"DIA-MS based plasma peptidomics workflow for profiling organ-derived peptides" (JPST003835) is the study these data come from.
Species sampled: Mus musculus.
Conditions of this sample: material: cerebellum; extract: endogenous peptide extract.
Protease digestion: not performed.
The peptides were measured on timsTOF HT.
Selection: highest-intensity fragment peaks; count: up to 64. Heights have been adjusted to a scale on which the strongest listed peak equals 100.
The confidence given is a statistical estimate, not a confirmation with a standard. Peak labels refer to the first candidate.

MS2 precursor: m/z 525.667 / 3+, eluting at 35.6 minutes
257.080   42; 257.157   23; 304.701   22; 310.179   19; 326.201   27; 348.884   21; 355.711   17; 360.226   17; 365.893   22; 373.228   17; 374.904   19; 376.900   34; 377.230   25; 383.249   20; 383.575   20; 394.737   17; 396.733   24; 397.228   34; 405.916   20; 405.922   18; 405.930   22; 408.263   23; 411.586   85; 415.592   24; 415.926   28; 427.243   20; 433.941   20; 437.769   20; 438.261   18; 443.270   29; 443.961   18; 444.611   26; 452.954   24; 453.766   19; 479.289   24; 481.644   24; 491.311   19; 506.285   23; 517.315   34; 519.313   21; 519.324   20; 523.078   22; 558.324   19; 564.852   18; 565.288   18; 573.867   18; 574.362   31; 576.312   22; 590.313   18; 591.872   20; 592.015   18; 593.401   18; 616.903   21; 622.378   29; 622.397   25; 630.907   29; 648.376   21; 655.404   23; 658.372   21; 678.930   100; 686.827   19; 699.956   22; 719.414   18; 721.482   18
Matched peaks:
574.362: y11++
396.733: b8++
517.315: b10++ +IK
573.867: b11++ +L
622.378: b12++ +P
678.930: b13++ +L
699.956: y13-H2O++
564.852: b11-H2O++
Proposed peptides:
  TGLRAGVHIKLPLLS	0.90
Chemical formula: C72H127N21O18 | Calculated monoisotopic mass: 1573.9668 Da | Matched intensity: 18% | Cleavages seen: 6 of 14 | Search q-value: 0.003 | Protein: Creatine kinase U-type, mitochondrial (Ckmt1, P30275) | Protein positions: 323-337 | Organism: Mus musculus | Observed mass: 1573.979 Da